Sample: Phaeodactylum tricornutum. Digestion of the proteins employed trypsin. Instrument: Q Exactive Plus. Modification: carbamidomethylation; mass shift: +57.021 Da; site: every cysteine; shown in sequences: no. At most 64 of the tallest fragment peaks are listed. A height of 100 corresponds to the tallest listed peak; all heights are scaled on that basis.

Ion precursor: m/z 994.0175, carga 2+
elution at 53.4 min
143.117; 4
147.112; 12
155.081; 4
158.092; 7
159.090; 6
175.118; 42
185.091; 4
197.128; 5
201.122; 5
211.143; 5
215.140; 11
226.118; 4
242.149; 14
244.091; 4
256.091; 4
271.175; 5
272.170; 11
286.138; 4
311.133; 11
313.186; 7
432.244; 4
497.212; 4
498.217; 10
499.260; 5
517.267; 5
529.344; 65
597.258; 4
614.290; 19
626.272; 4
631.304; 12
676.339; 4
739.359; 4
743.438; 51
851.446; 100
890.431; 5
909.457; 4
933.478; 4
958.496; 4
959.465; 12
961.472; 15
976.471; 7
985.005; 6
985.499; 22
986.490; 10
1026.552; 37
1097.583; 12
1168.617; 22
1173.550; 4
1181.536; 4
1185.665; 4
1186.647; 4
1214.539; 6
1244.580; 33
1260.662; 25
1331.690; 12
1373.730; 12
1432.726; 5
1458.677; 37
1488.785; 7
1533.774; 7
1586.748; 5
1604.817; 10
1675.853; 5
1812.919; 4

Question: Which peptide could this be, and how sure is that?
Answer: LGDGRDIYAPADVDQIIR
Match probability: 0.99

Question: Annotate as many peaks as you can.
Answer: y1 at 175.118; y4 at 529.344; y6 at 743.438; y9 at 1026.552; y10 at 1097.583; y11 at 1260.662; y12 at 1373.730; y15^2 at 851.446; b3 at 286.138; b5 at 499.260; b6 at 614.290; b8 at 890.431; b9 at 961.472; b12 at 1244.580; b14 at 1458.677; b15 at 1586.748; b17 at 1812.919; y1-NH3 at 158.092; y2-NH3 at 271.175; b6-NH3 at 597.258; a2 at 143.117; a9 at 933.478; p-H2O^2 at 985.005; p-NH3^2 at 985.499; int QI at 242.149; int DQ at 244.091; int PADVD at 498.217; int PADVDQ at 626.272

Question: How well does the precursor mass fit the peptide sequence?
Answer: Theoretical m/z 994.0158; mass error +1.7 ppm.

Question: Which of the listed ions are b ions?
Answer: b3, b5, b6, b8, b9, b12, b14, b15 and b17.

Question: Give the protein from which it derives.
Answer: Uncharacterized protein (PHATRDRAFT_45205, B7FWU2), residues 158 to 175.